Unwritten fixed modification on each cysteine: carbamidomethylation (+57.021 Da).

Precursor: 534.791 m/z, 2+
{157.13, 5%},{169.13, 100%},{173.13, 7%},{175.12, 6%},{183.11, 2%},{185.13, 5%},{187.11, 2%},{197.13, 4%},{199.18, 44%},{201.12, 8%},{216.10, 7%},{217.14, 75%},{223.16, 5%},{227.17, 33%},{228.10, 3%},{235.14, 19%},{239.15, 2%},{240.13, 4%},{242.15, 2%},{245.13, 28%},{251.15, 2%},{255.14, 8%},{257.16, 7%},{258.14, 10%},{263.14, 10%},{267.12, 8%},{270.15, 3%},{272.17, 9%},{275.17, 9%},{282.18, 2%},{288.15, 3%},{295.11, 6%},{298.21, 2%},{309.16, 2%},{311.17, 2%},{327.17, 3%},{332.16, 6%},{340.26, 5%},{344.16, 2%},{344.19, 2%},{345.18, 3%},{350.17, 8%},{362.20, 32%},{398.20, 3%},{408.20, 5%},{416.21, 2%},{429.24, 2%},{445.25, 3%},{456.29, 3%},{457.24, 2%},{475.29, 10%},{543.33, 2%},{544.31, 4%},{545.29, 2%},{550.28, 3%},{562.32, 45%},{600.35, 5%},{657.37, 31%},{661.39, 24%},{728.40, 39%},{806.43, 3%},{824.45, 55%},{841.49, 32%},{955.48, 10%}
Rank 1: LMYVSLSQK (confidence 99%)
Formula: C48H81N11O14S
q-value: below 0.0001
Protein match: Peptide/opine/nickel uptake family ABC transporter, periplasmic substrate-binding protein (SPO1543, Q5LT71)
Position in protein: 290-298
Organism: Ruegeria pomeroyi
Precursor neutral mass: 1067.567 Da
Stretches of unproven order: Q8-K9
Peak assignments:
{157.13, 5%} <n/a>,{169.13, 100%} <n/a>,{173.13, 7%} <internal SL-CO>,{175.12, 6%} <n/a>,{183.11, 2%} <internal SL-H2O>,{185.13, 5%} <n/a>,{187.11, 2%} <internal VS>,{197.13, 4%} <n/a>,{199.18, 44%} <n/a>,{201.12, 8%} <internal SL>,{216.10, 7%} <internal SQ>,{217.14, 75%} <a2>,{223.16, 5%} <n/a>,{227.17, 33%} <n/a>,{228.10, 3%} <n/a>,{235.14, 19%} <internal YV-CO>,{239.15, 2%} <n/a>,{240.13, 4%} <n/a>,{242.15, 2%} <n/a>,{245.13, 28%} <b2>,{251.15, 2%} <n/a>,{255.14, 8%} <n/a>,{257.16, 7%} <y2-H2O>,{258.14, 10%} <y2-NH3>,{263.14, 10%} <internal YV>,{267.12, 8%} <internal MY-CO>,{270.15, 3%} <internal SLS-H2O>,{272.17, 9%} <n/a>,{275.17, 9%} <y2>,{282.18, 2%} <n/a>,{288.15, 3%} <internal SLS>,{295.11, 6%} <internal MY>,{298.21, 2%} <n/a>,{309.16, 2%} <n/a>,{311.17, 2%} <n/a>,{327.17, 3%} <n/a>,{332.16, 6%} <internal YVS-H2O>,{340.26, 5%} <n/a>,{344.16, 2%} <n/a>,{344.19, 2%} <y3-H2O>,{345.18, 3%} <y3-NH3>,{350.17, 8%} <internal YVS>,{362.20, 32%} <y3>,{398.20, 3%} <n/a>,{408.20, 5%} <b3>,{416.21, 2%} <internal SLSQ>,{429.24, 2%} <n/a>,{445.25, 3%} <n/a>,{456.29, 3%} <n/a>,{457.24, 2%} <n/a>,{475.29, 10%} <y4>,{543.33, 2%} <n/a>,{544.31, 4%} <y5-H2O>,{545.29, 2%} <y5-NH3>,{550.28, 3%} <n/a>,{562.32, 45%} <y5>,{600.35, 5%} <n/a>,{657.37, 31%} <n/a>,{661.39, 24%} <y6>,{728.40, 39%} <n/a>,{806.43, 3%} <n/a>,{824.45, 55%} <y7>,{841.49, 32%} <n/a>,{955.48, 10%} <y8>
Probable second peptide in the scan: LIIAGGSAIPR (2+), giving y1 175.12, b2 227.17, y2 272.17, b3 340.26, y4 456.29, y5 543.33, y6 600.35, y7 657.37, y8 728.40, y9 841.49

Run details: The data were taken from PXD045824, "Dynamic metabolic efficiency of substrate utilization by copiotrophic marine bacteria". Species in the dataset: Alteromonas macleodii and Ruegeria pomeroyi DSS-3. Recorded for this sample: strain: DSS-3; material: cells; medium: acetate. Peptides were produced with trypsin as the protease. Spectra were acquired on Orbitrap Fusion.